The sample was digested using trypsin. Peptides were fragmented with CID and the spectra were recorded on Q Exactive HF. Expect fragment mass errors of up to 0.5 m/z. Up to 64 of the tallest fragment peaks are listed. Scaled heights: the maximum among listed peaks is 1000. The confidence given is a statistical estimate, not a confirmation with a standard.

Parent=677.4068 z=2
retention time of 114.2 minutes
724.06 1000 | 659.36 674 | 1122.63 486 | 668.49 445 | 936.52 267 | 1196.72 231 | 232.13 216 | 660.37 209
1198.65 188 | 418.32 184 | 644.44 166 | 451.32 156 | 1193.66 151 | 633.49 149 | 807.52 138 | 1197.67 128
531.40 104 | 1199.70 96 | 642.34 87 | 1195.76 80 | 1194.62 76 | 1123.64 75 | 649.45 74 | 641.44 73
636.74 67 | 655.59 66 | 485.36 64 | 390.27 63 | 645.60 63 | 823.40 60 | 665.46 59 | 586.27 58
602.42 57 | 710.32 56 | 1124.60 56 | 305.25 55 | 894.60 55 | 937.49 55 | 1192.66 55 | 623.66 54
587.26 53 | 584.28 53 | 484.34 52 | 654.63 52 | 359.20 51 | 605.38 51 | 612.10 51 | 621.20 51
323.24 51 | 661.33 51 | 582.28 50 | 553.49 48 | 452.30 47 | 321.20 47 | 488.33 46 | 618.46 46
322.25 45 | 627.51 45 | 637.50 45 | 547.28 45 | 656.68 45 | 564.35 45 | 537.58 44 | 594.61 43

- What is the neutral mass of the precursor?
  1352.799 Da, found by subtracting 1.00728 from the m/z and multiplying the difference by 2.

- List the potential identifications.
  (tmtpro)-ILLYSLDGR, very strong, 99%

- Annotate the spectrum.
  232.13 y2 +GR; 547.28 y5 +SLD; 710.32 y6 +Y; 823.40 y7 +L; 936.52 y8 +L; 418.32 b1 +(tmtpro)-I; 531.40 b2 +L; 644.44 b3 +L; 807.52 b4 +Y; 894.60 b5 +S; 1122.63 b7 +LD; 390.27 a1; 668.49 prec-H2O 2+; 645.60 b3 isotope; 937.49 y8 isotope; 1123.64 b7 isotope

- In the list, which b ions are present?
  b1, b2, b3, b4, b5 and b7.